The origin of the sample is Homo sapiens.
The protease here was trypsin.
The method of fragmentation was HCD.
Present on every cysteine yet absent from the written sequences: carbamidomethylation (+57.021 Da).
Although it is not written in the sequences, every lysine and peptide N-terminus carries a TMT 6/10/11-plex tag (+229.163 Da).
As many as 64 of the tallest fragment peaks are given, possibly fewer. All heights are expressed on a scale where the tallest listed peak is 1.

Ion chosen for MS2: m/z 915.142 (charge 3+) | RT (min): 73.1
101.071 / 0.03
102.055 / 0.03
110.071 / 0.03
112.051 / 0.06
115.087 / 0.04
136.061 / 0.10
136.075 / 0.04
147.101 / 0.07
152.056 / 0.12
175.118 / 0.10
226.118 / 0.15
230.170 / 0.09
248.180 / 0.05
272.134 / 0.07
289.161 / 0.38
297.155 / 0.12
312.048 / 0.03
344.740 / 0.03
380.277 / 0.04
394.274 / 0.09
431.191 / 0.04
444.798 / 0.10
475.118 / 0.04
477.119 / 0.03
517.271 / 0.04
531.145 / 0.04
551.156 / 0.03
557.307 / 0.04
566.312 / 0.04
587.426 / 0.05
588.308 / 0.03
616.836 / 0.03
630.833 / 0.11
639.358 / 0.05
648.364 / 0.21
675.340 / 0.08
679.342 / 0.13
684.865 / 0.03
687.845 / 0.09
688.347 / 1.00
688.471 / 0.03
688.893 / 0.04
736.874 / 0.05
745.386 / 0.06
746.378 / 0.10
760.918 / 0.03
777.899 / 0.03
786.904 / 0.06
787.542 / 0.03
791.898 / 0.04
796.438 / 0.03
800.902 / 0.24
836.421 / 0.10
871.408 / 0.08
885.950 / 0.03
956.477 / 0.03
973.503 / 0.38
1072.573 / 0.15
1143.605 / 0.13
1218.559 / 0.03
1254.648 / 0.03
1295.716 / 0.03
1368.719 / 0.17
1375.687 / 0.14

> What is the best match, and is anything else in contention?
KTVTY(ph)EDPQAVGGLASALDNR
Probability: 99%

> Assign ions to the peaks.
101.071 immonium Q
102.055 immonium E
136.075 immonium Y
175.118 y(1)
226.118 int PQ
230.170 cleaved tag
272.134 y(2)-NH3
289.161 y(2)
297.155 int PQA
344.740 b(2)++
394.274 b(3)++
444.798 b(4)++
517.271 y(4)
557.307 b(5)-H2O++
566.312 b(5)++
587.426 b(1)
588.308 y(5)
630.833 b(6)++
675.340 y(6)
679.342 b(7)-H2O++
684.865 y(14)++
688.347 b(7)++
688.471 b(2)
736.874 b(8)++
746.378 y(7)
787.542 b(3)
791.898 b(9)-H2O++
800.902 b(9)++
836.421 b(10)++
885.950 b(11)++
956.477 y(10)-NH3
973.503 y(10)
1072.573 y(11)
1143.605 y(12)
1254.648 y(13)-NH3
1368.719 y(14)
1375.687 b(7)

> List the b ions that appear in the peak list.
b1, b2, b3, b4, b5, b6, b7, b8, b9, b10 and b11.

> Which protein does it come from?
TOM1-like protein 2 (TOM1L2, Q6ZVM7), residues 400 to 420.

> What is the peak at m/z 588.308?
The ion at m/z 588.308 is y(5), corresponding to the last 5 residues (ALDNR), charge 1+.